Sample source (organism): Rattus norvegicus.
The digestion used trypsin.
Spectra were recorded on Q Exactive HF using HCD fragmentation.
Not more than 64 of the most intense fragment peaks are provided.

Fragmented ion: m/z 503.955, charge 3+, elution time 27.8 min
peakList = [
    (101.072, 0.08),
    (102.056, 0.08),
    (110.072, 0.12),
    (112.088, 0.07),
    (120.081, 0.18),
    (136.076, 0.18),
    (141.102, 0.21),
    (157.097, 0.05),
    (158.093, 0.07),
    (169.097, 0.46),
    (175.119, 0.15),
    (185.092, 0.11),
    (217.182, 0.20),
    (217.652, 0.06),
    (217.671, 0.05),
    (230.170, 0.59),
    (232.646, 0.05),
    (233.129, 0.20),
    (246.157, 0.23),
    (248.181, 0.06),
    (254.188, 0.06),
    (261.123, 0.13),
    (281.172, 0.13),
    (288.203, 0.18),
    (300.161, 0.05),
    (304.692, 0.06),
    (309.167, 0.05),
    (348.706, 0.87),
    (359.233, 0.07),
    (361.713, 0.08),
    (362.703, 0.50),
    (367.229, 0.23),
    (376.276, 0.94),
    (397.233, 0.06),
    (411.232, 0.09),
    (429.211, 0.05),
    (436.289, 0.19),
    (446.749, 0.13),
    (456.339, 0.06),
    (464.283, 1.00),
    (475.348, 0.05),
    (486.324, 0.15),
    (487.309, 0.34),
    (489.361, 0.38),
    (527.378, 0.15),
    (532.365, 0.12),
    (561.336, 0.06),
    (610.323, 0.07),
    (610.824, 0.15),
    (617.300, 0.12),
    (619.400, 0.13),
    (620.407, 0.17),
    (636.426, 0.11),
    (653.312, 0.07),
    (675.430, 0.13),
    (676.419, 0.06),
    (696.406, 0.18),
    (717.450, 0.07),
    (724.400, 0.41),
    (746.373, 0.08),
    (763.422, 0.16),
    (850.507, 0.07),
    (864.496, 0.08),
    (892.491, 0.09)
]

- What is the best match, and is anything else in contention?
  (tmt)-HYSEQFLK(tmt), very strong

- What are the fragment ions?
  y1 = 376.276; y2 = 489.361; y3 = 636.426; b1 = 367.229; b3^2 = 309.167; b4 = 746.373; y3-NH3 = 619.400; b3-H2O^2 = 300.161; imm. Q = 101.072; imm. E = 102.056; imm. H = 110.072; imm. F = 120.081; imm. Y = 136.076; tag ion = 230.170

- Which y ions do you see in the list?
  y1, y2 and y3.

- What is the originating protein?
  Vacuolar protein sorting 13 homolog C (Vps13c, A0A8I5ZMR7), residues 3376 to 3383.

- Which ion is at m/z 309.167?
  m/z 309.167 is labelled b3^2, which refers to the first 3 residues (HYS), charge 2+.